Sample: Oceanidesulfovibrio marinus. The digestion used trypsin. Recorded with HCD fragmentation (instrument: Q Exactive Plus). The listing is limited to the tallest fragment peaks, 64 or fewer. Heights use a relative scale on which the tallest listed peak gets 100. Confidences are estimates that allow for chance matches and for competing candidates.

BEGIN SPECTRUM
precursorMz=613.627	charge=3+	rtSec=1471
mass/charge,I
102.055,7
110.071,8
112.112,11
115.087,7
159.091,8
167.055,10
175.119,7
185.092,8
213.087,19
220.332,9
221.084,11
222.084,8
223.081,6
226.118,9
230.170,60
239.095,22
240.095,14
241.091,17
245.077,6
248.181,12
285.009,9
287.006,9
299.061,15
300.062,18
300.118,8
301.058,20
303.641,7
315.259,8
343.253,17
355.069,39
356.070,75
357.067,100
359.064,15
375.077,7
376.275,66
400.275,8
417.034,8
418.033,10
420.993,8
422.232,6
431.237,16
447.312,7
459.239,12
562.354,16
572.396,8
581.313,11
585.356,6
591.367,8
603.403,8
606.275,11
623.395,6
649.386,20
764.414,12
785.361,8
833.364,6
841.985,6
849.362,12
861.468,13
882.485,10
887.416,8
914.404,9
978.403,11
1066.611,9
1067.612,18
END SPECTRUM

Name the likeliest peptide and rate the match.
[TMT6plex]-NDM[Oxidation]AGDEPDSWK[TMT6plex] (99%)

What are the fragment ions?
- immonium E, 102.055
- immonium W, 159.091
- tag ion, 230.170
- int(PDS), 300.118
- y1, 376.275
- y5-H2O²⁺, 422.232
- y5²⁺, 431.237
- b2, 459.239
- y2, 562.354
- b3, 606.275
- y3, 649.386
- y4, 764.414
- b6-CH4SO, 785.361
- b6, 849.362
- y5, 861.468
- b7-CH4SO, 914.404
- b7, 978.403

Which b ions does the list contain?
b2, b3, b6 and b7.